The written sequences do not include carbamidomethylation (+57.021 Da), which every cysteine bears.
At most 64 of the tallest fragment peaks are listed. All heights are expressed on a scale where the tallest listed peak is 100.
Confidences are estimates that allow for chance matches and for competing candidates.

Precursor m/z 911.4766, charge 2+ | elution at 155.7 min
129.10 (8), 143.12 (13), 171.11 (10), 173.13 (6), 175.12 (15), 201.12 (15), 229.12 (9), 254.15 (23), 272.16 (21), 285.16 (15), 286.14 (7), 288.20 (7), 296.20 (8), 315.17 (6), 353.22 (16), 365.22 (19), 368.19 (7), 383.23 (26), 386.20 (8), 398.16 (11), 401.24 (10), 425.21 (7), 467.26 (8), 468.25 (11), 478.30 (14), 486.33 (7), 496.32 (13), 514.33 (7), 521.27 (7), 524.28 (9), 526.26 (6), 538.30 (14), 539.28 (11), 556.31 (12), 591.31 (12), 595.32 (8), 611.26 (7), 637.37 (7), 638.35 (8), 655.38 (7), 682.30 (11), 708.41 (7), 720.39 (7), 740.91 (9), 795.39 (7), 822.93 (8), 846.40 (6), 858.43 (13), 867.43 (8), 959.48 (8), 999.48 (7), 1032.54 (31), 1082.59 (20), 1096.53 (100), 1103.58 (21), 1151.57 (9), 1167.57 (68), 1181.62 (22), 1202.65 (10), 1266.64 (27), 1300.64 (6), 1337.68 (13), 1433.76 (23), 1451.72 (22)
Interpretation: GITVNAVAPGFIATDM[Oxidation]TK
Est. probability: 99%
Molecular formula: C80H132N20O26S
Monoisotopic mass: 1820.9342 Da
Precursor error: +2.4 ppm
Share of listed intensity explained: 60%
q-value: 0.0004
Observed mass: 1820.939 Da
Order taken from the database: G1-I2, G10-F11, T14-K18
Explained peaks: y1-H2O (129.10) | a2 (143.12) | b2 (171.11) | internal TV-CO (173.13) | internal TV (201.12) | b3-H2O (254.15) | b3 (272.16) | internal VNA (285.16) | internal TVN (315.17) | b4-H2O (353.22) | internal TVNA (386.20) | b5-H2O (467.26) | b5-NH3 (468.25) | b6-H2O (538.30) | b6-NH3 (539.28) | b6 (556.31) | y5 (611.26) | b7-H2O (637.37) | b7-NH3 (638.35) | b7 (655.38) | y6 (682.30) | b8-H2O (708.41) | y7 (795.39) | y9 (999.48) | y10-CH4SO (1032.54) | y10 (1096.53) | y11-CH4SO (1103.58) | y11 (1167.57) | y12 (1266.64) | y13 (1337.68) | y14 (1451.72)

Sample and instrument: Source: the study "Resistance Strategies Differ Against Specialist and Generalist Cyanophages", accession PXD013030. Digestion of the proteins employed trypsin. The spectra come from Q Exactive, and fragmentation was by HCD.